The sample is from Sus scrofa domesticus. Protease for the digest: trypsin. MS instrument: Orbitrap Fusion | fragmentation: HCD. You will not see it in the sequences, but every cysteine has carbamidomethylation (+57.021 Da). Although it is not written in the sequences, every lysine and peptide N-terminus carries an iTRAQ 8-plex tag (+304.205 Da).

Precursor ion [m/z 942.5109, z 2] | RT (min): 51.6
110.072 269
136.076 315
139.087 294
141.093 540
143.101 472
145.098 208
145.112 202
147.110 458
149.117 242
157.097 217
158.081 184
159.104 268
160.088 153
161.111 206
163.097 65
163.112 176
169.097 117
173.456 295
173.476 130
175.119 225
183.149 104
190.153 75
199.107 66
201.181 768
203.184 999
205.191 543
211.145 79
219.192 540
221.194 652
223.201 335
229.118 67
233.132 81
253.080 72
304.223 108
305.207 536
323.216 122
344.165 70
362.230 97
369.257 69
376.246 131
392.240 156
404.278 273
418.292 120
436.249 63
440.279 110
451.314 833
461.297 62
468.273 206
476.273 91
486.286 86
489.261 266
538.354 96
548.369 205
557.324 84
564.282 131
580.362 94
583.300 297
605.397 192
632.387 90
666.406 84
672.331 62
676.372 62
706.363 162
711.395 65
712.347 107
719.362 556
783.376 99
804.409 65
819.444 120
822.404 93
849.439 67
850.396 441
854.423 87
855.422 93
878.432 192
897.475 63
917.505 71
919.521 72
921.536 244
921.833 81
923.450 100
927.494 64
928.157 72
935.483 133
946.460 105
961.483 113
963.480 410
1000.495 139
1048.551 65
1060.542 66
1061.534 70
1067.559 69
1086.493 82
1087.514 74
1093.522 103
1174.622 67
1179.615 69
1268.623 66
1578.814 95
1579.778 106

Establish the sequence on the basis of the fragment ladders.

The precursor ion at m/z 942.5109 carries charge 2+, so its neutral mass is 1883.007 Da.

The y series is read from the C-terminus and starts from water plus a proton (19.018):
y1 451.314: +432.296 = K(+304.21)
y2 580.362: +129.048 = E
y3 711.395: +131.033 = M
y5 921.536: +210.141 = a mass that would fit L/I + P
Final y -> MH+: 962.48 = a stretch that the mass alone does not identify

b ions: N-terminus first, starting mass one proton (1.007):
b1 362.230: +361.223 = G with the terminal +304.21
b2 476.273: +114.043 = N
b4 719.362: +243.089 = a mass that would fit D + Q, or E + N, or G + W
b5 850.396: +131.034 = M
b6 963.480: +113.084 = L/I
b7 1060.542: +97.062 = P

Between the cleavages of b 1060.542 and y 711.395, by the precursor mass: 113.08 = L/I

These steps get as far as GN[243.089]MLPLMEK, leaving the gaps open. Mass does not tell L from I, so L stands for either.

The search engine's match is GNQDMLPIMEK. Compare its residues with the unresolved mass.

243.089: QD, 243.086 by calculation
Peptide mass: 1883.011 Da (calculated).

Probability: 99%
Ions assigned:
362.230: b1
451.314: y1
476.273: b2
580.362: y2
711.395: y3
719.362: b4
822.404: a5
850.396: b5
921.536: y5
935.483: a6
946.460: b6-NH3
963.480: b6
1060.542: b7